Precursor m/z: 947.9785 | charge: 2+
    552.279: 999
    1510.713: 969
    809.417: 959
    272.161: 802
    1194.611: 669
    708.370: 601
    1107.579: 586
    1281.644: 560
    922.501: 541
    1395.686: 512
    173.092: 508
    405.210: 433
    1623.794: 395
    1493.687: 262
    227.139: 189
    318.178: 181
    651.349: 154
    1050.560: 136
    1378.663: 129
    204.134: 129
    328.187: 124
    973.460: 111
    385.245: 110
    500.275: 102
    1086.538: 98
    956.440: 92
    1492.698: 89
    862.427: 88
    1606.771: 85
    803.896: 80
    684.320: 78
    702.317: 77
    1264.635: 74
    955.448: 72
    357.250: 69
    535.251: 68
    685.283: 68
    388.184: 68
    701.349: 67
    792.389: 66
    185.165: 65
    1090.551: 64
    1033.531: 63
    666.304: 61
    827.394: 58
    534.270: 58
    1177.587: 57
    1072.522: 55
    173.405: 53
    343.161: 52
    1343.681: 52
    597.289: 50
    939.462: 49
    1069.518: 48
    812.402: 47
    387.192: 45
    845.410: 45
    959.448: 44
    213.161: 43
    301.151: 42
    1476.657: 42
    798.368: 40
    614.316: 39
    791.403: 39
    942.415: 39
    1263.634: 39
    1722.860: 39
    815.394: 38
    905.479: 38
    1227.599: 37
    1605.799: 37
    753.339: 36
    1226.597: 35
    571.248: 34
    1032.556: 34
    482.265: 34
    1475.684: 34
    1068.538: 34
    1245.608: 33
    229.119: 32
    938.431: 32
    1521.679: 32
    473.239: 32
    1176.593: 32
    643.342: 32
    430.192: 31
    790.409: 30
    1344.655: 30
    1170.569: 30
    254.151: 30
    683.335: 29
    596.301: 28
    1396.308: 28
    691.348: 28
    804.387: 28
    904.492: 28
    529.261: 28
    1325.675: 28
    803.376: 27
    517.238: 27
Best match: TAVIDNSSGQITGVFSNGK [99%]
Precursor error: -0.4 ppm; Backbone bonds with an ion: 16 of 18; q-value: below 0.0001; Protein's organism: Ferrimicrobium acidiphilum; Measured neutral mass: 1893.942 Da
What each peak is: 173.092 is b2 | 185.165 is int(VI-CO) | 204.134 is y2 | 213.161 is int(VI) | 229.119 is int(ID) | 254.151 is b3-H2O | 272.161 is b3 | 301.151 is y3-NH3 | 318.178 is y3 | 328.187 is int(VID) | 343.161 is int(IDN) | 357.250 is a4 | 385.245 is b4 | 388.184 is y4-NH3 | 405.210 is y4 | 430.192 is int(IDNS) | 482.265 is b5-H2O | 500.275 is b5 | 534.270 is y5-H2O | 535.251 is y5-NH3 | 552.279 is y5 | 596.301 is b6-H2O | 597.289 is b6-NH3 | 614.316 is b6 | 651.349 is y6 | 683.335 is b7-H2O | 684.320 is b7-NH3 | 691.348 is y7-NH3 | 701.349 is b7 | 708.370 is y7 | 791.403 is y8-H2O | 792.389 is y8-NH3 | 803.896 is y16-NH3 2+ | 809.417 is y8 | 812.402 is y16 2+ | 827.394 is b9-H2O | 904.492 is y9-H2O | 905.479 is y9-NH3 | 922.501 is y9 | 939.462 is p-NH3 2+ | 955.448 is b10-H2O | 956.440 is b10-NH3 | 973.460 is b10 | 1032.556 is y10-H2O | 1033.531 is y10-NH3 | 1050.560 is y10 | 1068.538 is b11-H2O | 1069.518 is b11-NH3 | 1086.538 is b11 | 1090.551 is y11-NH3 | 1107.579 is y11 | 1170.569 is b12-NH3 | 1176.593 is y12-H2O | 1177.587 is y12-NH3 | 1194.611 is y12 | 1226.597 is b13-H2O | 1227.599 is b13-H2O 13C | 1263.634 is y13-H2O | 1281.644 is y13 | 1325.675 is b14-H2O | 1343.681 is b14 | 1378.663 is y14-NH3 | 1395.686 is y14 | 1492.698 is y15-H2O | 1493.687 is y15-NH3 | 1510.713 is y15 | 1605.799 is y16-H2O | 1606.771 is y16-NH3 | 1623.794 is y16 | 1722.860 is y17

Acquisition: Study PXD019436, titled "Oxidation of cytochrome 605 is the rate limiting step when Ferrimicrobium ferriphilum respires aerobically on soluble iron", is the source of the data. Source species: Ferrimicrobium acidiphilum DSM 19497. Recorded for this sample: strain: DSM 19497; material: cells. Digestion: trypsin. Fragmentation was carried out by HCD, with Orbitrap Fusion as the instrument.